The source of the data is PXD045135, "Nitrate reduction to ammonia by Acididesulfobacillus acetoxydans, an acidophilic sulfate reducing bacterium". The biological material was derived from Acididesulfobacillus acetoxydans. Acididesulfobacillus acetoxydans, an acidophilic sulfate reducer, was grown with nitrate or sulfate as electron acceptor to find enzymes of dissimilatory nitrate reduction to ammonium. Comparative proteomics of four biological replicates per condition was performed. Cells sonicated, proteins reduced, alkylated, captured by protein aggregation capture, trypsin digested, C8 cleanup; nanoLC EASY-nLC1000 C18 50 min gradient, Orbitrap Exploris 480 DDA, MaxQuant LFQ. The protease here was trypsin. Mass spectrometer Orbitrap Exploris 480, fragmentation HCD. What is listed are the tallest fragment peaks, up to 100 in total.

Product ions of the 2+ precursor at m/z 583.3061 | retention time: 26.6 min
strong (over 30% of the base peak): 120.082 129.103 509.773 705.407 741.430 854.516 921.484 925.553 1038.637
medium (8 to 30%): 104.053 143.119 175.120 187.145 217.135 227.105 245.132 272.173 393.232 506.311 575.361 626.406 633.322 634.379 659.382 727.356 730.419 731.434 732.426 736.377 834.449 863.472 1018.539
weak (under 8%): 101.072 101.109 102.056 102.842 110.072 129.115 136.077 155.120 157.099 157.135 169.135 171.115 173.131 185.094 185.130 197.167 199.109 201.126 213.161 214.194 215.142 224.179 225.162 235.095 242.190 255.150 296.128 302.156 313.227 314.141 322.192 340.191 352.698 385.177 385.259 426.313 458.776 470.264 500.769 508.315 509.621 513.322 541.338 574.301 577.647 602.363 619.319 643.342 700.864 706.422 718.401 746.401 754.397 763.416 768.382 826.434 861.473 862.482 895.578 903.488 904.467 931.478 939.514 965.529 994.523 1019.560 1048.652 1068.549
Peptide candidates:
- FPSEAQLAFR - very strong, 99%
PTMs: none; Formula: C54H80N14O15; Calculated monoisotopic mass: 1164.5928 Da; Precursor mass error: +4.2 ppm; Bonds covered: 9 of 9; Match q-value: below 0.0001; From protein: CoB--CoM heterodisulfide reductase iron-sulfur subunit D (DEACI_0461, A0A8S0WE39); Organism: Acididesulfobacillus acetoxydans; Order taken from the database: none
Fragment matches:
101.072,Imm-Q
102.056,Imm-E
120.082,Imm-F
129.115,Imm-R
175.120,y1
217.135,a2
245.132,b2
322.192,y2
385.177,internal PSEA
393.232,y3
500.769,y9-H2O^2+
506.311,y4
509.773,y9^2+
574.301,prec-H2O^2+
634.379,y5
705.407,y6
834.449,y7
903.488,y8-H2O
904.467,y8-NH3
921.484,y8
1018.539,y9
Apparently also in the isolation window: KLALDLQIPR, charge 2, m/z 583.87; its peaks: b2 242.190, y2 272.173, b3 313.227, y3 385.259, b4 426.313, b5 541.338, y5 626.406, y6 741.430, y7 854.516, y8 925.553, y9 1038.637